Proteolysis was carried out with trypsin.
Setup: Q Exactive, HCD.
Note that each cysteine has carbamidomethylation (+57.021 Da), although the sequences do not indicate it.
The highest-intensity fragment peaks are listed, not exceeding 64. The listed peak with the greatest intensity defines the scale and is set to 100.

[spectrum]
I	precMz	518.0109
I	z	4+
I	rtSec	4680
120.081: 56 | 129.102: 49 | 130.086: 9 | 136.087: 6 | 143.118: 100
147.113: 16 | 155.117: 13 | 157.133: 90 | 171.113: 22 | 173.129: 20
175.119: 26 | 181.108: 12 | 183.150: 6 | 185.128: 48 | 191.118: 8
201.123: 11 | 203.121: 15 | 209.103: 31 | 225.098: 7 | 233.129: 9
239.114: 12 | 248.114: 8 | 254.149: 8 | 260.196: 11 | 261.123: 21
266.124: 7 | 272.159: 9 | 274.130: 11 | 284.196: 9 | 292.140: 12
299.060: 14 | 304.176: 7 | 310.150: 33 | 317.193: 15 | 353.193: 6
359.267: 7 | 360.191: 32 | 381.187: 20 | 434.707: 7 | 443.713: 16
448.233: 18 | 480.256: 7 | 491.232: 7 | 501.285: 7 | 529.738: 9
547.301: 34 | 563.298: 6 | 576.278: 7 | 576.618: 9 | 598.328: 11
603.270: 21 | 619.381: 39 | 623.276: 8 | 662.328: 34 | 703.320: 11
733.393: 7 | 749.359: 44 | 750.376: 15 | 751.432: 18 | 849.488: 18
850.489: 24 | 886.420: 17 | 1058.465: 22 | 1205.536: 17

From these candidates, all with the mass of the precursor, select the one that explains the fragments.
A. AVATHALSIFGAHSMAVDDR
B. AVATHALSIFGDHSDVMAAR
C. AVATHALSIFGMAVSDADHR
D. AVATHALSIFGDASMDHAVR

Answer: B
Matched b and y ion counts: 9 for A, 15 for B, 9 for C and 11 for D.

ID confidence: confident
Peak assignments: 120.081: imm. F; 143.118: a2; 171.113: b2; 175.119: y1; 254.149: VAT-H2O internal; 272.159: VAT internal; 292.140: ATH-H2O internal; 310.150: ATH internal; 317.193: y3; 381.187: ATHA internal; 434.707: y8-H2O 2+; 443.713: y8 2+; 448.233: y4; 480.256: b5; 529.738: y10 2+; 547.301: y5; 576.278: y16 3+; 576.618: y16 3+ iso1; 603.270: y11 2+; 662.328: y6; 733.393: b8-H2O; 749.359: y7; 886.420: y8; 1058.465: y10; 1205.536: y11